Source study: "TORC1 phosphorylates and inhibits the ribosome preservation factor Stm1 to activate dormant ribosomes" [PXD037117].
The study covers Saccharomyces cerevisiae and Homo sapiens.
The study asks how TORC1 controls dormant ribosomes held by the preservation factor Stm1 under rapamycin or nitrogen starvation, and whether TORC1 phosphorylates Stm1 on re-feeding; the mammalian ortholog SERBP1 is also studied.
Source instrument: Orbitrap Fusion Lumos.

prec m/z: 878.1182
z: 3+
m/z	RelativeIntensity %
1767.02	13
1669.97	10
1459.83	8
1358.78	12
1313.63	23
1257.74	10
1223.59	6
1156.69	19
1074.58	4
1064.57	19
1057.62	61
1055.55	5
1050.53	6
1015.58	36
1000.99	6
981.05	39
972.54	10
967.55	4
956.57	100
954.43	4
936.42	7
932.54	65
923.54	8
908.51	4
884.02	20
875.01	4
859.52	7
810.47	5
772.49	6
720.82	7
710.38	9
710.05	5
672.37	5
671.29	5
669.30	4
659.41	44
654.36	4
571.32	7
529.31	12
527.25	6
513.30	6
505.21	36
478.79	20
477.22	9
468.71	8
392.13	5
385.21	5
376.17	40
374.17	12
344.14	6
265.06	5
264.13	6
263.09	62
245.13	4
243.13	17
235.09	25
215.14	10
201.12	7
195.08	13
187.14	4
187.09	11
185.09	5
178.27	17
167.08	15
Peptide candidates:
1) MMLEPS(+79.97)PPPLTTTVTPSLPSSLKK [almost certain, 99%]
PTMs: phosphorylation on S6
Explained intensity: 77%
Precursor neutral mass: 2631.333 Da
Residues whose order the peaks leave open: P5-S6, P9-L10, P19-K24
Matched peaks: 659.41 = y6; 772.49 = y7; 859.52 = y8; 956.57 = y9; 478.79 = y9(2+); 1057.62 = y10; 529.31 = y10(2+); 1156.69 = y11; 1257.74 = y12; 1358.78 = y13; 1459.83 = y14; 1669.97 = y16; 1767.02 = y17; 884.02 = y17(2+); 932.54 = y18(2+); 1064.57 = y20(2+); 263.09 = b2; 376.17 = b3; 505.21 = b4; 875.01 = y17-H2O(2+); 923.54 = y18-H2O(2+); 1015.58 = y20-H3PO4(2+); 1055.55 = y20-H2O(2+); 671.29 = b6-H3PO4; 235.09 = a2; 477.22 = a4; 167.08 = internal PS-H2O; 185.09 = internal PS; 187.14 = internal LT-CO; 201.12 = internal TV; 215.14 = internal LT; 243.13 = internal LE; 245.13 = internal ML; 265.06 = internal PS(+79.97); 374.17 = internal MLE; 385.21 = internal VTPS; 513.30 = internal PSSLK; 669.30 = internal PS(+79.97)PPPL